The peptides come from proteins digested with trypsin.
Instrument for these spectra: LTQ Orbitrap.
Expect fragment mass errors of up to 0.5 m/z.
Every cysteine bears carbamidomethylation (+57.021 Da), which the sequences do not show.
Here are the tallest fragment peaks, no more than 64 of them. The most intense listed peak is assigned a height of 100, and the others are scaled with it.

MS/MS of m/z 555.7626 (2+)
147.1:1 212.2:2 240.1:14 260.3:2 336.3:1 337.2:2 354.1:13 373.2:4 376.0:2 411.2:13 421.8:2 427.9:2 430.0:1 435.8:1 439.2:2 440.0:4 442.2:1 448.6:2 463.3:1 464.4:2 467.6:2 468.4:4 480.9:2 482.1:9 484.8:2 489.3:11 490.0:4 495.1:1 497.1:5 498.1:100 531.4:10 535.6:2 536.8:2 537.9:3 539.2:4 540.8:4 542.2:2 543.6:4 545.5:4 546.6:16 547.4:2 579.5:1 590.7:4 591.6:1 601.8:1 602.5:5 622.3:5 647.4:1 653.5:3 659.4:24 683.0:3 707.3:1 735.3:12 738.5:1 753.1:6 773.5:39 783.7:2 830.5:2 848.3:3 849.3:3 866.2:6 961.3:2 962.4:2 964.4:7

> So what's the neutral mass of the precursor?
Neutral mass: 1109.511 Da; formula: (m/z − 1.00728) × 2.

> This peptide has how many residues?
10 amino acid residues.

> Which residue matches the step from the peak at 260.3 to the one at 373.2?
Observed 112.9, residue mass 113.1, matched to leucine or isoleucine (L/I).

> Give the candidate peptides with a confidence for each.
(ac)-S(ph)QNGAGTLIK
Estimated confidence: high, 99%

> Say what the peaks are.
773.5 [y8], 659.4 [y7], 546.6 [parent-H2O 2+], 240.1 [b2-H3PO4], 354.1 [b3-H3PO4], 411.2 [b4-H3PO4], 531.4 [y5], 482.1 [b5-H3PO4], 964.4 [b9], 602.5 [y6], 539.2 [b6-H3PO4], 373.2 [y3], 260.3 [y2]

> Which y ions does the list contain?
y2, y3, y5, y6, y7 and y8.